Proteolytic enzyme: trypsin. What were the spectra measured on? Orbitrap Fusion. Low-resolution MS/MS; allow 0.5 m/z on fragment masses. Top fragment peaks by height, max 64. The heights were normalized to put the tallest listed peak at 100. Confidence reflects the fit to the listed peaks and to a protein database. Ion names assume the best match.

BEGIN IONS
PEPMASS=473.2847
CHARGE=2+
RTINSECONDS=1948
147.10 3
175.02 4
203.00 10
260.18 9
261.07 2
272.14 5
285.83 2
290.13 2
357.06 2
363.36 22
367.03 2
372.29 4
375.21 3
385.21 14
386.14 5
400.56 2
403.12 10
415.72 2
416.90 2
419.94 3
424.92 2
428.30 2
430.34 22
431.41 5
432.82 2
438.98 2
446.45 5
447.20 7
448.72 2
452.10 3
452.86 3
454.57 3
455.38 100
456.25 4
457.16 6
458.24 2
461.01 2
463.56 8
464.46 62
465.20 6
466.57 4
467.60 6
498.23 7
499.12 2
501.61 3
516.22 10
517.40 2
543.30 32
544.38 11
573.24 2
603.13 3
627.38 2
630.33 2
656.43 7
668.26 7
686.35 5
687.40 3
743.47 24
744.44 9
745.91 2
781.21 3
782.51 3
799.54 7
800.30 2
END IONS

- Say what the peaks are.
  147.10	y1
175.02	a2
203.00	b2
260.18	y2
290.13	b3
363.36	y7-H2O++
385.21	b4-H2O
403.12	b4
430.34	y4
431.41	y4 13C
464.46	prec-H2O++
498.23	b5-H2O
499.12	b5-H2O 13C
516.22	b5
517.40	b5 13C
543.30	y5
544.38	y5 13C
573.24	b6
656.43	y6
668.26	b7-H2O
686.35	b7
687.40	b7 13C
743.47	y7
744.44	y7 13C
799.54	b8

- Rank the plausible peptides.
  1. DSSILGIIK 99%

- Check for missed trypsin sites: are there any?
  Missed sites: 0.

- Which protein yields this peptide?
  UDP-glucose 6-dehydrogenase (B2M23_07255, A0AAC9QTH5), residues 315 to 323.

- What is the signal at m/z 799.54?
  Identity of m/z 799.54: b8 - the first 8 residues (DSSILGII), charge 1+.

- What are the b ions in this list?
  b2, b3, b4, b5, b6, b7 and b8.